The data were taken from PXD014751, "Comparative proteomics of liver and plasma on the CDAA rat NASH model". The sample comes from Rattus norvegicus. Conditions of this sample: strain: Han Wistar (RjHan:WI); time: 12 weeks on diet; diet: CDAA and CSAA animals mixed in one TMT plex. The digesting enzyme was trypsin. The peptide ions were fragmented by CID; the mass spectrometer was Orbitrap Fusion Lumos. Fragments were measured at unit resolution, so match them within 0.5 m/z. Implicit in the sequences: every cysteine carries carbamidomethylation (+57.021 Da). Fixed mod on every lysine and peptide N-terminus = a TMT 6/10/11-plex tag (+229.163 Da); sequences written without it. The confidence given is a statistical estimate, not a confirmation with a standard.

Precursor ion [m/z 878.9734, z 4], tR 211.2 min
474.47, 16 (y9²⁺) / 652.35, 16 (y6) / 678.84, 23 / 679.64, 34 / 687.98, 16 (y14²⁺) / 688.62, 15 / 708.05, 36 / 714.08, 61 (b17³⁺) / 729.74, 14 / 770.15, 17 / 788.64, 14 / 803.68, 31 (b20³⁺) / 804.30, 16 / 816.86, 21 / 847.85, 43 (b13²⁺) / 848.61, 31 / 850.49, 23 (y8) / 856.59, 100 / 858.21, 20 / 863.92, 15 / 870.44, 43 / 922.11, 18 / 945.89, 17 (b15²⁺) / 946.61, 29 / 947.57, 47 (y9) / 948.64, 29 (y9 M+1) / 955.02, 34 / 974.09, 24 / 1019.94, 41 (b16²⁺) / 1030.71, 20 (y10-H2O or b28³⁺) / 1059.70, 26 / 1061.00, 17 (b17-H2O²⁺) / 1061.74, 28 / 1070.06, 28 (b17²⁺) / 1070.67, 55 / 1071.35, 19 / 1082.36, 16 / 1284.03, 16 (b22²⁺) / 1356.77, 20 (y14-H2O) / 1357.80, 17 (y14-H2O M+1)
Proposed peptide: RPIHLSFDVDGLDPVFTPATGTPVVGGLSYR (90%)
PTMs: only the fixed ones | Formula: C158[13C]4H251N40[15N]O46 | Bonds covered: 8 of 30 | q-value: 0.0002 | Taxon: Rattus norvegicus | Precursor neutral mass: 3511.864 Da